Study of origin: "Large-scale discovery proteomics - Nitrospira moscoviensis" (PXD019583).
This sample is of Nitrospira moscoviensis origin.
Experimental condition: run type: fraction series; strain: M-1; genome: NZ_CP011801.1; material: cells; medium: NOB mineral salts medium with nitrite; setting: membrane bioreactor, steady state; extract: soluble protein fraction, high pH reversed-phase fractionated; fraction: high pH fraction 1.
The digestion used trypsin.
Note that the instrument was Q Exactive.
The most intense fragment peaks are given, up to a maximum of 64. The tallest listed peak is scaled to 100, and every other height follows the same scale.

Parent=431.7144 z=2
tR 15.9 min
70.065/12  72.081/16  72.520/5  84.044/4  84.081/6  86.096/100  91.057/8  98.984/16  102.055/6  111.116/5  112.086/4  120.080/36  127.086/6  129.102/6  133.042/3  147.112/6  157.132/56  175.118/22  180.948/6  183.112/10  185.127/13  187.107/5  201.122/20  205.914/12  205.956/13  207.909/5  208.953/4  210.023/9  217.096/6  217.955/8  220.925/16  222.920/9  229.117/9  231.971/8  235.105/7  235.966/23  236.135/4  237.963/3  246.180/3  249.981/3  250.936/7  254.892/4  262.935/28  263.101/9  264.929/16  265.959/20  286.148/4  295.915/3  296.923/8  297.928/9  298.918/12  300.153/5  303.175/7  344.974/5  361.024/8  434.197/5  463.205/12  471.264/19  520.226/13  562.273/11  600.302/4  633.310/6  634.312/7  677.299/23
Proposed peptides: {"LDSLSGDR": "75%"}
Observed mass: 861.414 Da
Fragment matches: {"immonium L/I": 86.096, "immonium R-NH3": 112.086, "y1": 175.118, "a2": 201.122, "b2": 229.117, "y4": 434.197, "y6": 634.312}